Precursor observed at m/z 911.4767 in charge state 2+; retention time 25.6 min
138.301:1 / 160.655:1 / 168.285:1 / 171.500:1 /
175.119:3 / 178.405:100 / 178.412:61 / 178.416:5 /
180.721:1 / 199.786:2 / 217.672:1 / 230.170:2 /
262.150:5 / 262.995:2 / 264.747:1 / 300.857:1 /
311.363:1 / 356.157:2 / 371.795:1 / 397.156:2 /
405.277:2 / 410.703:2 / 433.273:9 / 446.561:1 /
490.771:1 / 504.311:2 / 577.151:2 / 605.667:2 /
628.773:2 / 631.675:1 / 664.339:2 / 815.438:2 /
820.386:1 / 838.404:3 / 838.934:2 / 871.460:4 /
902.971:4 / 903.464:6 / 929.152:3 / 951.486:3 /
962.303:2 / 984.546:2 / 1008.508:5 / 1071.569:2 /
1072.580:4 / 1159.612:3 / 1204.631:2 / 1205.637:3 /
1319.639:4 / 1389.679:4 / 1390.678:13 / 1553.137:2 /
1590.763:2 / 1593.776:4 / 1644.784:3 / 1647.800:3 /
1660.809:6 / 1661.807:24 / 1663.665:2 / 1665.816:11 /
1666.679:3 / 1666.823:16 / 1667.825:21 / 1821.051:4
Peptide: [+304.2071]-QAC[+57.0215]SSLGPVLNESR
Estimated confidence: 90%
Theoretical neutral mass: 1820.9375 Da
Mass error: +0.7 ppm
Bonds covered: 10 of 13
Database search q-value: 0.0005
Protein match: E3 ubiquitin-protein ligase SH3RF1 (SH3RF1, Q7Z6J0)
Protein positions: 814-827
Protein's organism: Homo sapiens
Measured neutral mass: 1820.939 Da
Marked peaks: 175.119 y1, 262.150 y2, 405.277 a1, 433.273 b1, 504.311 b2, 664.339 b3, 820.386 b5-H2O, 838.404 b5, 871.460 y8, 951.486 b6, 984.546 y9, 1008.508 b7, 1071.569 y10, 1204.631 b9, 1389.679 y13

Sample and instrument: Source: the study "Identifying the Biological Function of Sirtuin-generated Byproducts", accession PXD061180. The specimen is from Homo sapiens. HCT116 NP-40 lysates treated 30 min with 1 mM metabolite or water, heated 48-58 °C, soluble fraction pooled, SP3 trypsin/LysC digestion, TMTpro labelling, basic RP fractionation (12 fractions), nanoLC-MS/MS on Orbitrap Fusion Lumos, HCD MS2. Recorded for this sample: strain: HCT116; material: cell lysate; extract: soluble fraction after 48-58 °C heat gradient; multiplexed treatments: water control, O-acetyl-ADP-ribose, ADP-ribose, nicotinamide, NAD, AMP (1 mM each). Digestion of the proteins employed trypsin. Tandem mass spectra were obtained on Orbitrap Fusion Lumos by means of HCD fragmentation.